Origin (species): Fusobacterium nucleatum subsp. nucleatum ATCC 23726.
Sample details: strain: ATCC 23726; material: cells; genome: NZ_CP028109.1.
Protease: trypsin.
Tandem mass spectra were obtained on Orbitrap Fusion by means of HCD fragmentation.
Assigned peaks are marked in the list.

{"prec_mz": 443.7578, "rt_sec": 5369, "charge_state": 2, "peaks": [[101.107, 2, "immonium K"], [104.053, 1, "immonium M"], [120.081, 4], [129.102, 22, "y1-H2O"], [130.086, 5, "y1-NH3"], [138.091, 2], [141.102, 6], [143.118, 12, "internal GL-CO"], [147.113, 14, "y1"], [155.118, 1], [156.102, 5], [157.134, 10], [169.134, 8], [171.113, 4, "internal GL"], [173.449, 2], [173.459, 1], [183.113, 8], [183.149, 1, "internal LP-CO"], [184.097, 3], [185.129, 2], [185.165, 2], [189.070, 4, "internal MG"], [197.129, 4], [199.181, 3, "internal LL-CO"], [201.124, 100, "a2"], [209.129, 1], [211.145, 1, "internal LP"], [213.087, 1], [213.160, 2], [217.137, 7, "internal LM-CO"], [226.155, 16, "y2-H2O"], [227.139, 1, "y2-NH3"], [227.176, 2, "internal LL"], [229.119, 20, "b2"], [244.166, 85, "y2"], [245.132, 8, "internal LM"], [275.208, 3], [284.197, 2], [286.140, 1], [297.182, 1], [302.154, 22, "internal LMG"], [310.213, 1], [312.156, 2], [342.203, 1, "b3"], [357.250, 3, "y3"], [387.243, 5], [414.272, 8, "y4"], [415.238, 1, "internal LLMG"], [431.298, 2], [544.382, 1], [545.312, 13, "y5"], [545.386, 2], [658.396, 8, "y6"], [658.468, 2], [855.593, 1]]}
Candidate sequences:
#1 DLLMGLPK: 0.99
PTMs: none
Bonds covered: 6 of 7
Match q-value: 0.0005